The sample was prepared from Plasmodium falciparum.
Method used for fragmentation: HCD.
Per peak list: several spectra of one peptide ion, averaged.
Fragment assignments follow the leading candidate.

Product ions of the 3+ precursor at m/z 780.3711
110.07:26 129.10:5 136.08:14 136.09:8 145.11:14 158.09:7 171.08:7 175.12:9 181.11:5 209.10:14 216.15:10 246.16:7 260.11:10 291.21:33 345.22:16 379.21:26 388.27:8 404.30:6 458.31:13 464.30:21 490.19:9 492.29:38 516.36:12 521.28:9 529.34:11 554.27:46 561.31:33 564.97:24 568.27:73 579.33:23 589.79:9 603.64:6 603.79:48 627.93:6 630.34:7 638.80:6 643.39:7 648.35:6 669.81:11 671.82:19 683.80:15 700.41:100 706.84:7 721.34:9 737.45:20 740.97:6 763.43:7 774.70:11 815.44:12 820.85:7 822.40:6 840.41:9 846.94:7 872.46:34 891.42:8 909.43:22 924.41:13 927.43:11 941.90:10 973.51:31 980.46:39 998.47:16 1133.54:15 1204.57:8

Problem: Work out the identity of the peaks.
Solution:
y1 175.12
y2 246.16
y3 345.22
y4 458.31
y5 529.34
y6 643.39
y7 700.41
y8 815.44
y9 872.46
y10 973.51
y11 1133.54
y12 1204.57
y14++ 706.84
y18++ 924.41
b1 216.15
b2 379.21
b3 492.29
b4 579.33
b6 840.41
b7 927.43
b8 998.47
b9++ 568.27
b10++ 603.79
b11++ 683.80
y1-NH3 158.09
b4-H2O 561.31
b5-H2O 721.34
b6-H2O 822.40
b7-H2O 909.43
b8-H2O 980.46
a3 464.30
p-NH3+++ 774.70
AH-CO internal 181.11
AH internal 209.10
imm(H) 110.07
imm(Y) 136.08
cleaved tag 145.11

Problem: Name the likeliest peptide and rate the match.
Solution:
1. (itraq4)-AYLSC(cam)TSAHAC(cam)TGDGNAIVAR | secure, 99%

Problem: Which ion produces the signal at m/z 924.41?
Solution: m/z 924.41, ion y18++, the last 18 residues (SCTSAHACTGDGNAIVAR), charge 2+.

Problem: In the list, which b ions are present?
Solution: b1, b2, b3, b4, b6, b7, b8, b9, b10 and b11.

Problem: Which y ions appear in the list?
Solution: y1, y2, y3, y4, y5, y6, y7, y8, y9, y10, y11, y12, y14 and y18.